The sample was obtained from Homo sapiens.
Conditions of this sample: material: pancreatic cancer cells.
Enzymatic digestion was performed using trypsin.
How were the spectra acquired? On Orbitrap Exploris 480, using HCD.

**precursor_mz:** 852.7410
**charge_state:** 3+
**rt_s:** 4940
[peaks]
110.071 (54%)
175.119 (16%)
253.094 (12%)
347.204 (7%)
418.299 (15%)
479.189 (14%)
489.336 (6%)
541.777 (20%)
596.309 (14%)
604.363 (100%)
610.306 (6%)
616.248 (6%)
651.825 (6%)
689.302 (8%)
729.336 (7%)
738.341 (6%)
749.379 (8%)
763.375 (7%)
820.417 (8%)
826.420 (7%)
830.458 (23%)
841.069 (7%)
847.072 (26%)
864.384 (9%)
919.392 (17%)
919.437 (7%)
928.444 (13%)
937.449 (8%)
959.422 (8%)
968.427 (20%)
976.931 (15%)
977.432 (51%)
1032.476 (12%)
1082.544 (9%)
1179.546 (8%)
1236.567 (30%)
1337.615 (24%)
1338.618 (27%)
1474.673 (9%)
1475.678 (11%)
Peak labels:
110.071  imm. H
175.119  y(1)
253.094  int HD
347.204  y(3)
418.299  b(1)
479.189  int DPEH
489.336  b(2)
541.777  b(7)^2
604.363  b(3)
610.306  b(8)^2
616.248  int PEHDH
651.825  b(9)-18^2
689.302  y(5)
830.458  b(5)
847.072  precursor-17^3
919.392  y(7)
968.427  y(16)-17^2
976.931  y(16)^2
1032.476  y(8)
1082.544  b(7)
1179.546  y(9)
1236.567  y(10)
1337.615  y(11)
1338.618  y(11) M+1
1474.673  y(12)
1475.678  y(12) M+1
Match: (+304.21)-IADPEHDHTGFLTEY(+79.97)VATR 99%
Mods: a TMTpro tag on the N-terminus and phosphorylation on Y15
Monoisotopic mass: 2555.2018 Da
Precursor error: -0.3 ppm
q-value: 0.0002
Organism: Homo sapiens
Measured neutral mass: 2555.201 Da
Order taken from the database: P4-E5, H6-D7, T13-E14, Y15-V16, A17-T18